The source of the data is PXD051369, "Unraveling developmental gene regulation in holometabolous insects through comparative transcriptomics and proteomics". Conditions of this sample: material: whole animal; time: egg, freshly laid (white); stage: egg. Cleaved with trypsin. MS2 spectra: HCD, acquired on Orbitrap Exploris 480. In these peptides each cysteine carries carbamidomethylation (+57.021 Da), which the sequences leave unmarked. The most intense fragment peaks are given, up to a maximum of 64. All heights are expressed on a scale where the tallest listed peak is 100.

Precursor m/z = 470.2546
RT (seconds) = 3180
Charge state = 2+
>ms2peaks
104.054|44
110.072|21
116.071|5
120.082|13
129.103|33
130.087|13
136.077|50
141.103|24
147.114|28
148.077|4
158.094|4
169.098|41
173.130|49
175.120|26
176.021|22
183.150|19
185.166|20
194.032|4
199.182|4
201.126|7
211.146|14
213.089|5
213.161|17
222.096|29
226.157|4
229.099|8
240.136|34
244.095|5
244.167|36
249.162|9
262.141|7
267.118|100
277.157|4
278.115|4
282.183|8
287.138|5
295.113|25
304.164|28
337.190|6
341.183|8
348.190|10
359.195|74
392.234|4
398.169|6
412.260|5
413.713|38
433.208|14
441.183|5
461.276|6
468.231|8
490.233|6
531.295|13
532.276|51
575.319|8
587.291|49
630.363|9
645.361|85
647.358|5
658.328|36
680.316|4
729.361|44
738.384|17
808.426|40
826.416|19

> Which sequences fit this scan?
1. LPAAPMPDK (firm)

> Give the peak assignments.
147.114: y1 | 262.141: y2 | 359.195: y3 | 490.233: y4 | 587.291: y5 | 658.328: y6 | 729.361: y7 | 826.416: y8 | 413.713: y8++ | 211.146: b2 | 282.183: b3 | 129.103: y1-H2O | 130.087: y1-NH3 | 341.183: y3-H2O | 183.150: a2 | 240.136: internal-PAA | 337.190: internal-PAAP | 441.183: internal-PMPD | 468.231: internal-PAAPM | 104.054: imm. M
Apparently also in the isolation window: MYIVEER [z=2] - 175.120: y1 | 295.113: b2 | 304.164: y2 | 433.208: y3 | 532.276: y4 | 645.361: y5 | 808.426: y6